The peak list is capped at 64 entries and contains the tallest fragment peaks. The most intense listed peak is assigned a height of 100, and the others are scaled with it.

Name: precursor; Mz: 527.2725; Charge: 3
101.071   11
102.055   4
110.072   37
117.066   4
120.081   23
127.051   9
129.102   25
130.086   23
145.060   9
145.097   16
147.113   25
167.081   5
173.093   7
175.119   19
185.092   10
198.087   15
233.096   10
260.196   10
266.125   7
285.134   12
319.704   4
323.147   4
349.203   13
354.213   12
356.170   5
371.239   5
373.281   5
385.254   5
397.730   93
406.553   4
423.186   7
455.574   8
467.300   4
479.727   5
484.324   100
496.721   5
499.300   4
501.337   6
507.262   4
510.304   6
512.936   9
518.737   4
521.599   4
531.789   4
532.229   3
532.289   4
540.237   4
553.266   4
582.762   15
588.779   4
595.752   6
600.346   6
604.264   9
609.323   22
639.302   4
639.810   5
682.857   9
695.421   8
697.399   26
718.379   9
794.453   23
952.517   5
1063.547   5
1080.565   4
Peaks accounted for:
147.11  y1 +K
260.20  y2 +L
373.28  y3 +L
501.34  y4 +Q
319.70  y5 2+ +H
695.42  y6 +G
952.52  y8 +EQ
1080.57  y9 +Q
609.32  y10 2+ +H
406.55  y10 3+
682.86  y11 2+ +F
455.57  y11 3+
718.38  y12 2+ +A
145.06  b1 +[Carbamyl]-T
540.24  b9 2+
604.26  b10 2+ +Q
129.10  y1-H2O
130.09  y1-NH3
1063.55  y9-NH3
531.79  y9-H2O 2+
532.29  y9-NH3 2+
198.09  b2-H2O
595.75  b10-NH3 2+
117.07  a1
521.60  precursor-NH3 3+
323.15  QGH internal
356.17  AFH internal
101.07  Imm-Q
102.06  Imm-E
110.07  Imm-H
120.08  Imm-F
Sequences that fit:
  [Carbamyl]-TAFHQEQGHQLLK, almost certain
Molecular formula: C69H106N22O21
Calculated monoisotopic mass: 1578.7903 Da
Share of listed intensity explained: 41%
Cleavages seen: 11 of 12
Neutral mass: 1578.796 Da
Residues whose order the peaks leave open: E6-Q7

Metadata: The sample was taken from Homo sapiens. Peptides were produced with trypsin as the protease. Fragmentation was carried out by HCD.